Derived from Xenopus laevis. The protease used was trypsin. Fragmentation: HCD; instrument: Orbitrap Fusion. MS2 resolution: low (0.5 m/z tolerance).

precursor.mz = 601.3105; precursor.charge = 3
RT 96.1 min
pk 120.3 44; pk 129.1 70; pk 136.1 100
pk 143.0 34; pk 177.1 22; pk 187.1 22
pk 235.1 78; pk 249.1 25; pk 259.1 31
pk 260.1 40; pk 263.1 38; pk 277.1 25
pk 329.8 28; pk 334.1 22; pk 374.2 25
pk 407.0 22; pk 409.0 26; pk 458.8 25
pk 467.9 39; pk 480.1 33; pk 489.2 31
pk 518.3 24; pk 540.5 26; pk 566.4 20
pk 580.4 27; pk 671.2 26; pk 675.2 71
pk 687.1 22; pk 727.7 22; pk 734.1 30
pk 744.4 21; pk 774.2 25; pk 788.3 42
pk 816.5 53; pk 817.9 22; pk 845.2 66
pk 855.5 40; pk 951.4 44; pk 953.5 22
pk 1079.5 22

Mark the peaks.
y2 +IK: 260.1
y3 +N: 374.2
y4 +D: 489.2
y5 +W: 675.2
y6 +L: 788.3
y7 +Y: 951.4
y8 +K: 1079.5
y8^2: 540.5
y12^2: 816.5
y13^2 +G: 845.2
a2: 143.0
imm. Y: 136.1

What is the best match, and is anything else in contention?
1. LGFEEFKYLWDNIK - 0.99